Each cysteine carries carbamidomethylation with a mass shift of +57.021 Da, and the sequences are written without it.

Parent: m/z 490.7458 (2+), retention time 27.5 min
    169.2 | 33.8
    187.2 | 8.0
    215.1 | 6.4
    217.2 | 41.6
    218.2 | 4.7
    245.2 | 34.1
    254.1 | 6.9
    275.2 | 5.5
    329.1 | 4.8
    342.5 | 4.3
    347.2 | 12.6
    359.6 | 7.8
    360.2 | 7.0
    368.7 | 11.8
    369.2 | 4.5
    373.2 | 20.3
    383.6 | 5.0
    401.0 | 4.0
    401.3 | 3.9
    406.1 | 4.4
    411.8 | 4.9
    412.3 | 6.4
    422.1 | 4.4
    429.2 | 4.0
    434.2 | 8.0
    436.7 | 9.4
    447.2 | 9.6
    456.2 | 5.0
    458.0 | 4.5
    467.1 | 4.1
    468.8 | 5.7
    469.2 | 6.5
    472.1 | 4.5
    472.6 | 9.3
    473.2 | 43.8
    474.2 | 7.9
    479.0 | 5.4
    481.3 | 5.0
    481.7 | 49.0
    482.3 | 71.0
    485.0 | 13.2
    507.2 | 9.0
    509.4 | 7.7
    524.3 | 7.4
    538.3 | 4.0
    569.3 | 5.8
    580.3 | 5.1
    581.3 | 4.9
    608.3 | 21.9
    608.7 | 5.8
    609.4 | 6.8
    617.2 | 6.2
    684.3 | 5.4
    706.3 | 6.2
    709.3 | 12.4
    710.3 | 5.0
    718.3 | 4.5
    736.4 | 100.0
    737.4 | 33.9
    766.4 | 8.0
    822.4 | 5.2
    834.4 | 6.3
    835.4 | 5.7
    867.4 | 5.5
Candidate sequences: {"LMQTTMQK": "99%"}
Modifications: none
Molecular formula: C40H73N11O13S2
Calculated mass: 979.4831 Da
Precursor mass error: -6.1 ppm
From protein: Signal recognition particle 54 kDa protein (AB1Y20_014836, A0AB34JYV0)
Position in protein: 419-426
Fragment assignments: a2 217.2 | b2 245.2 | y2 275.2 | y6++ 368.7 | b3 373.2 | y3 406.1 | b4-H2O 456.2 | b4 474.2 | parent-H2O++ 481.7 | y4 507.2 | y5 608.3 | b6 706.3 | y6-H2O 718.3 | y6 736.4 | y6 M+1 737.4 | b7 834.4 | y7 867.4

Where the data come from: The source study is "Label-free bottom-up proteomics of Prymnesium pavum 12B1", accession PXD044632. Organism of origin: Prymnesium parvum. Sample details: strain: 12B1; material: lyophilized cell pellet; extract: tryptic peptides (urea/SDS lysate). The protease here was trypsin. Precursors were fragmented using CID; instrument: Orbitrap Fusion. Fragment masses are of low resolution, good to about 0.5 m/z.